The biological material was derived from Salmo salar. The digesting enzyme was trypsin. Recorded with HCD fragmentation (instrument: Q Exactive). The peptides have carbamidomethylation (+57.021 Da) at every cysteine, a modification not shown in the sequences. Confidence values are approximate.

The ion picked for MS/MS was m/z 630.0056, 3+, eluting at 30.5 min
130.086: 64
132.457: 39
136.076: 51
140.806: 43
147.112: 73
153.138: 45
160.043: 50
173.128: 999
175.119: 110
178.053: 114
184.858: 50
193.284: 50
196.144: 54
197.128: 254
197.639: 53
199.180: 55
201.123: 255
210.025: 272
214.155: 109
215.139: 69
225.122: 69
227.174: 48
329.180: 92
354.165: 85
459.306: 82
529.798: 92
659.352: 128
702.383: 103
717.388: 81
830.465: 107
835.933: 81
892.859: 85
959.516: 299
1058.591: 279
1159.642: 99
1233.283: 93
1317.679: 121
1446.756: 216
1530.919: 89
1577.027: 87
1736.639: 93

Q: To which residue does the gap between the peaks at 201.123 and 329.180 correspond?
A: The observed gap, 128.057, agrees with the residue mass of glutamine (Q), 128.059.

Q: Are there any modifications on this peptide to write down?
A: No, there is none to report.

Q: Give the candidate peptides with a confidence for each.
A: TVQIEASTVEIEERGVK - secure

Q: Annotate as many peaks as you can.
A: a2 173.128; y8 959.516; y9 1058.591; b2 201.123; y13 1446.756; y12(2+) 659.352; y12 1317.679; y7 830.465; y10 1159.642; b3 329.180; y9(2+) 529.798; y4 459.306; y6 717.388; y15-17(2+) 835.933; y1 147.112; y1-17 130.086

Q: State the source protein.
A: Septin (LOC106568816, A0A1S3LVJ6), residues 81 to 97; it is shared, with other genes numbering 3.